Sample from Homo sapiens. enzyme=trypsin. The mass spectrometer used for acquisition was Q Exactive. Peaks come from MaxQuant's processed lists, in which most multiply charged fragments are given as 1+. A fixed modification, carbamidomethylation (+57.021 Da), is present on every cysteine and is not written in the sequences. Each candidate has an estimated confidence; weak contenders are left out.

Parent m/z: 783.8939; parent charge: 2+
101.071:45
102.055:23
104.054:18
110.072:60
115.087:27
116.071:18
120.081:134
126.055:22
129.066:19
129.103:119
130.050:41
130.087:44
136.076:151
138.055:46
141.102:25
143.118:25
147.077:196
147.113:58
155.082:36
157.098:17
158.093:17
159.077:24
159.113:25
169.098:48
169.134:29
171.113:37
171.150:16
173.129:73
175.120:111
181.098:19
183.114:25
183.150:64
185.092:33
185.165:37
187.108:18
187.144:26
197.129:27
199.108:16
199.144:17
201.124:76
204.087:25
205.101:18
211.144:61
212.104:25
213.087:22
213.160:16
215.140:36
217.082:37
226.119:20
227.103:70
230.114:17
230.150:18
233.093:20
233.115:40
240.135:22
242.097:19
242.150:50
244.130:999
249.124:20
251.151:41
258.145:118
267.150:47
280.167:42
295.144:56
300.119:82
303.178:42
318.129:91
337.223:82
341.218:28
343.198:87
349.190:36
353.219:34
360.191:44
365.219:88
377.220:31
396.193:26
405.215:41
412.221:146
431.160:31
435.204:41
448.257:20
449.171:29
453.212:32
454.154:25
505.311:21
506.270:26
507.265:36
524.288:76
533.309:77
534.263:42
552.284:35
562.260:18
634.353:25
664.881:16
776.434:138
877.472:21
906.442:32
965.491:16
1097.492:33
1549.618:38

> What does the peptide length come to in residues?
Number of residues: 15.

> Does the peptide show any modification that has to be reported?
No modification to report.

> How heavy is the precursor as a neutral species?
That works out to 1565.773 Da: (m/z − 1.00728) × 2.

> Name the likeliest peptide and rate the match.
TDTMIQTPGPLPAPQ
Certainty: very high, 99%

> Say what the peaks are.
147.077 is y1 | 244.130 is y2 | 412.221 is y4 | 776.434 is y8 | 877.472 is y9 | 217.082 is b2 | 318.129 is b3 | 449.171 is b4 | 562.260 is b5 | 129.066 is y1-18 | 130.050 is y1-17 | 226.119 is y2-18 | 227.103 is y2-17 | 300.119 is b3-18 | 431.160 is b4-18 | 534.263 is a5 | 343.198 is internal IQT | 365.219 is internal PGPL | 533.309 is internal PGPLPA | 101.071 is immonium Q | 104.054 is immonium M

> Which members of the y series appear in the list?
y1, y2, y4, y8 and y9.

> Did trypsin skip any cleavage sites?
Zero.

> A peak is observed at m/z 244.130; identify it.
You are looking at y2 at m/z 244.130, which corresponds to the last 2 residues (PQ), charge 1+.